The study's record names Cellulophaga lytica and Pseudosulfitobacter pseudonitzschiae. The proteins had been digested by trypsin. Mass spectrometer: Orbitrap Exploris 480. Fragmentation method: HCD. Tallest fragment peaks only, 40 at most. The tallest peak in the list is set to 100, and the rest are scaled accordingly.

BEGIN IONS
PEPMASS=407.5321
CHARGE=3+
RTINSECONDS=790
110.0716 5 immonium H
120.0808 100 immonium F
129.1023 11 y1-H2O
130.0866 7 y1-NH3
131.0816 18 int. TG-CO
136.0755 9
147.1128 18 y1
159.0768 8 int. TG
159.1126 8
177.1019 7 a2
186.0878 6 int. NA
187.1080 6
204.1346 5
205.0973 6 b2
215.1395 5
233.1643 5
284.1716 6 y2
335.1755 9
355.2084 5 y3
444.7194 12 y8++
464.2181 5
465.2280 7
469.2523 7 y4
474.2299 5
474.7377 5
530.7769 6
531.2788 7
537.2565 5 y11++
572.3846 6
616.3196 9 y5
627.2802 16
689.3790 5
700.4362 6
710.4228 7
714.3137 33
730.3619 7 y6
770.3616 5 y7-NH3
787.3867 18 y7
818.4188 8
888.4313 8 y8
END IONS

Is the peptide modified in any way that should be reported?
No reportable modification.

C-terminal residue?
K (lysine).

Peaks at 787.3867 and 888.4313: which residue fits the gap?
That is a gap of 101.0446, so it matches threonine (T) (residue mass 101.0477).

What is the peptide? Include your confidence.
{"FGGATGNFNAHK": 0.99}

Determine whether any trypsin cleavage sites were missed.
Zero.

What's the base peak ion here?
You are looking at immonium F at m/z 120.0808, which corresponds to the immonium ion of phenylalanine.

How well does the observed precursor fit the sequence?
Since the calculated m/z is 407.5317, the error works out to +0.9 ppm.

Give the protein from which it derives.
Adenylosuccinate lyase (Celly_0145, F0RG20, Cellulophaga lytica), residues 205 to 216.